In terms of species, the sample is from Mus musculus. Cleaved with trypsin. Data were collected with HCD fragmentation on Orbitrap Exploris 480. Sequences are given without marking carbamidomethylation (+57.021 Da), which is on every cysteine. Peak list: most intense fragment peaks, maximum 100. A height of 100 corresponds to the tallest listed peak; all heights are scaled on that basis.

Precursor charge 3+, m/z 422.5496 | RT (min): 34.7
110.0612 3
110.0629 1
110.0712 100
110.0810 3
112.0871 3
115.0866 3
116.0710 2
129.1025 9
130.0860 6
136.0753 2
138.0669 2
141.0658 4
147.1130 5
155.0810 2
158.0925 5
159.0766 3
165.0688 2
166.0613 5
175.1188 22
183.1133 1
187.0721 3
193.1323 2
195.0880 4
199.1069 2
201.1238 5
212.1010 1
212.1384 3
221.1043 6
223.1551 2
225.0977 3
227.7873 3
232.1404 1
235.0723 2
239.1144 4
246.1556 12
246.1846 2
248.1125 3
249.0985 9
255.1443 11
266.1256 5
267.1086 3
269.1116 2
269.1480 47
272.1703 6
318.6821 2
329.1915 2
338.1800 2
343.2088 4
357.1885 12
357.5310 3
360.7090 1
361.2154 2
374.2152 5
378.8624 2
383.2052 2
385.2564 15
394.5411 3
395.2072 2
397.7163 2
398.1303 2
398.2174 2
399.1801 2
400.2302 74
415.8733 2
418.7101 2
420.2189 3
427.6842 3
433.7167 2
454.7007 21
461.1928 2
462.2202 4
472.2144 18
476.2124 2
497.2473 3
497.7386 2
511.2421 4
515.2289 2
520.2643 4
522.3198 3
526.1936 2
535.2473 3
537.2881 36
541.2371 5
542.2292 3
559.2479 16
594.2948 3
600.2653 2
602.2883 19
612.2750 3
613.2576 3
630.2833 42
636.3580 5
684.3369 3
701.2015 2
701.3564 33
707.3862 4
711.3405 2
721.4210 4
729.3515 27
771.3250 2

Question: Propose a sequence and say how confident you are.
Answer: READSAVHGAPR (confidence 99%)

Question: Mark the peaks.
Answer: 110.0712 = immonium H, 112.0871 = immonium R-NH3, 141.0658 = internal SA-H2O, 158.0925 = y1-NH3, 159.0766 = internal SA, 175.1188 = y1, 187.0721 = internal AD, 195.0880 = internal HG, 255.1443 = y2-NH3, 266.1256 = internal HGA, 269.1480 = y5 2+, 272.1703 = y2, 318.6821 = y6 2+, 329.1915 = a3, 343.2088 = y3, 357.1885 = b3, 383.2052 = y4-NH3, 397.7163 = y8 2+, 400.2302 = y4, 462.2202 = b9 2+, 472.2144 = b4, 497.7386 = b10 2+, 520.2643 = y5-NH3, 537.2881 = y5, 541.2371 = b5-H2O, 559.2479 = b5, 602.2883 = a6, 612.2750 = b6-H2O, 613.2576 = b6-NH3, 630.2833 = b6, 636.3580 = y6, 701.3564 = a7, 711.3405 = b7-H2O, 729.3515 = b7

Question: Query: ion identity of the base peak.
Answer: m/z 110.0712 is due to immonium H, that is, the immonium ion of histidine.